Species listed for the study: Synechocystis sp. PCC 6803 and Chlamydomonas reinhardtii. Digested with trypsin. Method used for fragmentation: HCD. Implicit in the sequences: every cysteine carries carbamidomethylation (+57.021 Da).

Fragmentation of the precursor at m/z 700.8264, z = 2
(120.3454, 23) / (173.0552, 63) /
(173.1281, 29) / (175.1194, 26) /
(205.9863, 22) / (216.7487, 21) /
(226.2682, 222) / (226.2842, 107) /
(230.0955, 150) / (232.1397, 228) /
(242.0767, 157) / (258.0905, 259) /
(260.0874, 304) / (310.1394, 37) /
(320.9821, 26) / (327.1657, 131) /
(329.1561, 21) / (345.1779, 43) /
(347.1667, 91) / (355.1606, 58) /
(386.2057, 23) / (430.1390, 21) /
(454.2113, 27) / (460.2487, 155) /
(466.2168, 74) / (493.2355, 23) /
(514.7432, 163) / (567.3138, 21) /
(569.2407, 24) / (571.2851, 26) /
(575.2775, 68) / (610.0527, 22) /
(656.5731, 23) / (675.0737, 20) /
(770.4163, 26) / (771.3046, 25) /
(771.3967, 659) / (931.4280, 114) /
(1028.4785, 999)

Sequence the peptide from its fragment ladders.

Precursor m/z = 700.8264, charge = 2+, neutral mass = 1399.638 Da.

y-ion ladder, read starting at the C-terminus, from H2O plus a proton (19.018):
y1 175.1194: +156.1016 = R
y2 232.1397: +57.0203 = G
y3 347.1667: +115.0270 = tentatively D
y4 460.2487: +113.0820 = L/I
y5 575.2775: +115.0288 = D
y7 771.3967: +196.1192 = a gap (could be P + V, in either order)
y8 931.4280: +160.0313 = C(+57.02)
y9 1028.4785: +97.0505 = P
From the last y ion to the intact peptide (MH+): 372.17 = tentatively W + W

b series from the N-terminal end, starting value H+ (1.007):
b2 173.0552: +172.0479 = a gap (could be D + G, in either order)
b3 260.0874: +87.0322 = S

Across the two ladders, b 260.0874 to the complement of y 1028.4785: 113.09 = L/I

Partial sequence: (172.0479 Da)SLPC(196.1192 Da)DL(115.0270 Da)GR. Mass does not tell L from I, so L stands for either.

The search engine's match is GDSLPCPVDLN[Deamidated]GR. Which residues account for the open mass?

172.0479 = GD (calculated 172.048)
196.1192 = PV (calculated 196.121)
115.0270 = N[Deamidated] (calculated 115.027)
Its calculated mass is 1399.640 Da, and the precursor gives 1399.638.

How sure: 99%
Annotation:
173.0552,b2
175.1194,y1
230.0955,internal-PC-CO
232.1397,y2
242.0767,b3-H2O
258.0905,internal-PC
260.0874,b3
329.1561,y3-H2O
347.1667,y3
355.1606,b4-H2O
386.2057,y7++
454.2113,internal-PCPV
460.2487,y4
466.2168,y8++
514.7432,y9++
569.2407,internal-PCPVD
571.2851,y10++
575.2775,y5
771.3967,y7
931.4280,y8
1028.4785,y9